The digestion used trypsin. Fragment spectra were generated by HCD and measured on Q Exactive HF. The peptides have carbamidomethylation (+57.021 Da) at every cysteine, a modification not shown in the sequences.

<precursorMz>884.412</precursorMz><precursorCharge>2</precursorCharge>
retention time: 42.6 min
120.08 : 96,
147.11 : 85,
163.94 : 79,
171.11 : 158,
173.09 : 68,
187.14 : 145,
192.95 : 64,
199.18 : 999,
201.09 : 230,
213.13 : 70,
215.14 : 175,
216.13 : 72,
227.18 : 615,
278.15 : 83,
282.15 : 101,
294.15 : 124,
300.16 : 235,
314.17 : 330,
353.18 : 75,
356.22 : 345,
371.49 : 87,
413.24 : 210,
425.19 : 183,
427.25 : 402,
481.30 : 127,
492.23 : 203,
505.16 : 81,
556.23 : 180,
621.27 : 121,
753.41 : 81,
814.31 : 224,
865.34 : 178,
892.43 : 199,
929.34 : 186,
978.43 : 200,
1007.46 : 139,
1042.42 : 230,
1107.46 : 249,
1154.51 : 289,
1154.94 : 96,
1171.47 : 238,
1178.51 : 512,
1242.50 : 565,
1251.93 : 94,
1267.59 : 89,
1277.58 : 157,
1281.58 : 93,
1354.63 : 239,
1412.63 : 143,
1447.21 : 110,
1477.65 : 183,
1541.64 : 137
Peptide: LIEAVAELDEEMMM[Oxidation]K, probability 50%; or LIEAVAELDEEMM[Oxidation]MK, probability 45%
Marked peaks under the best match: 199.18 -> a2+ | 227.18 -> b2+ | 1242.50 -> y10+ | 1178.51 -> y10-CH4SO+ | 427.25 -> b4+ | 356.22 -> b3+ | 314.17 -> internal-IEA | 1107.46 -> y9-CH4SO+ | 1171.47 -> y9+ | 300.16 -> internal-EAV | 201.09 -> internal-EA | 1042.42 -> y8+ | 814.31 -> y6+ | 413.24 -> internal-IEAV | 492.23 -> y4-CH4SO+ | 929.34 -> y7+ | 425.19 -> y3+ | 1477.65 -> y13-CH4SO+ | 556.23 -> y4+ | 865.34 -> y7-CH4SO+ | 171.11 -> internal-AV | 1277.58 -> y11-CH4SO+ | 1412.63 -> y12+ | 1541.64 -> y13+ | 294.15 -> y2+ | 621.27 -> y5-CH4SO+ | 282.15 -> internal-EAV-H2O | 147.11 -> y1+ | 505.16 -> internal-DEEM | 173.09 -> internal-EA-CO